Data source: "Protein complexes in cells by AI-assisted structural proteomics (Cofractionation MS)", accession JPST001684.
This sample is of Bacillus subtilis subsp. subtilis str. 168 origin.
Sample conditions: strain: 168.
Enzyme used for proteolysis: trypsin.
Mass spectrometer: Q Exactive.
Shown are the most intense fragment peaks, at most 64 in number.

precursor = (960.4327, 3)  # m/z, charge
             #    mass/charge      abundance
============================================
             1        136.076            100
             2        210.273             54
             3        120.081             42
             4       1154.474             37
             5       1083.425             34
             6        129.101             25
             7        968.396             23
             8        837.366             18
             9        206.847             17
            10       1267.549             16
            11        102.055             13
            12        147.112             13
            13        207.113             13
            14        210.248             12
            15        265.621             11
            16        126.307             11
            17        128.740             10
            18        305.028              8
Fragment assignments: 102.055 -> Imm-E, 120.081 -> Imm-F, 129.101 -> y1-H2O, 136.076 -> Imm-Y, 147.112 -> y1, 207.113 -> a2, 837.366 -> y7, 968.396 -> y8, 1083.425 -> y9, 1154.474 -> y10, 1267.549 -> y11
Candidates, best first:
1) FSYIEETAKEEGVELADMSLEDMDK 0.90
PTMs: none; Formula: C123H191N27O48S2; Calculated monoisotopic mass: 2878.2776 Da; Mass error: -0.5 ppm; Cleavages seen: 6 of 24; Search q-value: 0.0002; Protein match: Uncharacterized protein YabN (yabN, P37556); Taxon: Bacillus subtilis; Precursor neutral mass: 2878.276 Da; Residues the ladder does not order: F1-E14, S19-D24